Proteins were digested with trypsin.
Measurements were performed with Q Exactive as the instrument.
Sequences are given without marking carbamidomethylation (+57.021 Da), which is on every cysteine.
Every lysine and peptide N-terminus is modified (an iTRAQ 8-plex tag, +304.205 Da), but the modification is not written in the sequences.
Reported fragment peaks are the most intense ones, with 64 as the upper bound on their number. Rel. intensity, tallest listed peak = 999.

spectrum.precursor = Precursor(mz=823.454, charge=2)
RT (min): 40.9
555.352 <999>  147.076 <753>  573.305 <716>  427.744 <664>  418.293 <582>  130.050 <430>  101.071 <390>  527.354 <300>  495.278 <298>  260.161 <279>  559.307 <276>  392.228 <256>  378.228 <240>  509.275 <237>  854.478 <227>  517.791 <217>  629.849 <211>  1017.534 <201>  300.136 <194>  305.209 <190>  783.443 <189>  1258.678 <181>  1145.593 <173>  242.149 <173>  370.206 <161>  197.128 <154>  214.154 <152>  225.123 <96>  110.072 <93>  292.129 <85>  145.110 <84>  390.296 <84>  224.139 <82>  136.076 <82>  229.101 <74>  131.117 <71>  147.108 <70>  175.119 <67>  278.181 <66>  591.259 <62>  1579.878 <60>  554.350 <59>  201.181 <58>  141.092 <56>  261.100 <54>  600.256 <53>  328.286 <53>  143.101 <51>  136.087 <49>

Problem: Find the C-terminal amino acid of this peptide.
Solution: Glutamine, i.e. Q.

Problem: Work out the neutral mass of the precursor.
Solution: It is 1644.893 Da, since (m/z − 1.00728) × 2 gives that value.

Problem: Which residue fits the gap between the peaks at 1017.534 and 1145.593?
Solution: The residue matching the gap of 128.059 is glutamine (Q), residue mass 128.059.

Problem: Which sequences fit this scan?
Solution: IHPMAYQLQLQ
Est. probability: 99%
Other contenders: none found

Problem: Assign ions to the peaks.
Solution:
m/z 147.076: y1
m/z 260.161: y2
m/z 418.293: b1
m/z 555.352: b2
m/z 783.443: b4
m/z 854.478: b5
m/z 427.744: b5 2+
m/z 1017.534: b6
m/z 509.275: b6 2+
m/z 1145.593: b7
m/z 573.305: b7 2+
m/z 1258.678: b8
m/z 629.849: b8 2+
m/z 130.050: y1-NH3
m/z 242.149: y2-H2O
m/z 370.206: y3-H2O
m/z 390.296: a1
m/z 527.354: a2
m/z 229.101: internal PM
m/z 292.129: internal YQ
m/z 300.136: internal PMA
m/z 591.259: internal PMAYQ
m/z 101.071: imm Q
m/z 110.072: imm H
m/z 136.076: imm Y
m/z 305.209: tag ion

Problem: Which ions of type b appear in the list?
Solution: b1, b2, b4, b5, b6, b7 and b8.